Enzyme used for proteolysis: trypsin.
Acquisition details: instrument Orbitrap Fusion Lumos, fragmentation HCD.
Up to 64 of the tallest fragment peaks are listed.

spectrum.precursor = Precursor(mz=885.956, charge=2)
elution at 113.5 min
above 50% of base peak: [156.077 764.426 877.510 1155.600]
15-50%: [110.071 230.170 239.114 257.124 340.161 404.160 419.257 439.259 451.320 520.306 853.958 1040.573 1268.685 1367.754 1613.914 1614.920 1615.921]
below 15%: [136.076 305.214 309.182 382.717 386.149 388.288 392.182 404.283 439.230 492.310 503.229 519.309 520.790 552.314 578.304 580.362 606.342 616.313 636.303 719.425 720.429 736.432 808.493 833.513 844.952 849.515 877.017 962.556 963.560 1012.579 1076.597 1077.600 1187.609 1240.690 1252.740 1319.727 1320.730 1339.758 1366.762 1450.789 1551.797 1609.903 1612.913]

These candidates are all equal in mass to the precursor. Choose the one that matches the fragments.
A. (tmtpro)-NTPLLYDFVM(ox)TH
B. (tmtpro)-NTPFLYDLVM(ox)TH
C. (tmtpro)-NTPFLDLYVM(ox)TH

Best fit: B

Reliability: 99%
Interpreted peaks:
b_7 1155.600
y_1 156.077
b_5 877.510
b_4 764.426
b_2 520.306
precursor-CH4SO^2 853.958
b_8 1268.685
y_2 257.124
b_9 1367.754
y_3 404.160
y_3-CH4SO 340.161
b_1 419.257
b_6 1040.573
y_2-H2O 239.114
immonium H 110.071
whole tag 305.214
internal PFLYD 636.303
internal LYD 392.182
immonium Y 136.076
b_10-CH4SO 1450.789
a_9 1339.758
a_5 849.515
a_4 736.432
a_2 492.310
y_5 616.313
y_4 503.229
a_8 1240.690
a_6 1012.579
y_10-CH4SO 1187.609
y_3-H2O 386.149
y_4-CH4SO 439.230
y_5-CH4SO 552.314